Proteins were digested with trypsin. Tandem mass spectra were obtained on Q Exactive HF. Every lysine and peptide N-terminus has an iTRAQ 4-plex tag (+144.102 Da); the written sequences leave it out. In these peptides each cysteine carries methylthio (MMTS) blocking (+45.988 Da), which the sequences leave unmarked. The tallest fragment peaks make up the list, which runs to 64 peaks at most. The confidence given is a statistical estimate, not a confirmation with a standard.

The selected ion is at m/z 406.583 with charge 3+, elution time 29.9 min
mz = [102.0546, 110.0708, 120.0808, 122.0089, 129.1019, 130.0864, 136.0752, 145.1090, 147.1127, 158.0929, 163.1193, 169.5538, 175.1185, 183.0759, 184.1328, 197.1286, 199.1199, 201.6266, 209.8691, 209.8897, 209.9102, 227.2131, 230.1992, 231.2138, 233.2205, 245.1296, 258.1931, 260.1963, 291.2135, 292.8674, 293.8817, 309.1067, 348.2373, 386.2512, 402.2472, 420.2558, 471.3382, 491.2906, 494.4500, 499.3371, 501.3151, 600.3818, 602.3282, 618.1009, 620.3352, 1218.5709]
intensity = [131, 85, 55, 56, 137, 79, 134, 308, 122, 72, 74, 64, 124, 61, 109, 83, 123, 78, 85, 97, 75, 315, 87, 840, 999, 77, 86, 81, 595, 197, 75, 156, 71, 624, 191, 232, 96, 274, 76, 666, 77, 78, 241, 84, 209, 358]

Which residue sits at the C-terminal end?
Lysine, written K.

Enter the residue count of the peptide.
The peptide has 8 residues.

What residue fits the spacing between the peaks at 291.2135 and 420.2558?
The residue matching the gap of 129.0423 is glutamate (E), residue mass 129.0426.

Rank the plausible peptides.
LQLVEAEK
Probability correct: 99%

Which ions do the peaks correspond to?
499.3371 -> b3 | 386.2512 -> b2 | 291.2135 -> y1 | 145.1090 -> tag ion | 491.2906 -> y3 | 602.3282 -> y4-H2O | 420.2558 -> y2 | 620.3352 -> y4 | 402.2472 -> y2-H2O | 102.0546 -> immonium E | 471.3382 -> a3 | 230.1992 -> a1 | 258.1931 -> b1 | 201.6266 -> y2-H2O++

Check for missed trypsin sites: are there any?
The peptide contains none.

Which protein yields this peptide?
V-type proton ATPase subunit E (TRITD_3Bv1G065690, A0A9R1RZX1, Triticum turgidum), residues 41 to 48 (other genes whose proteins hold it: 10).

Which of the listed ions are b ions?
b1, b2 and b3.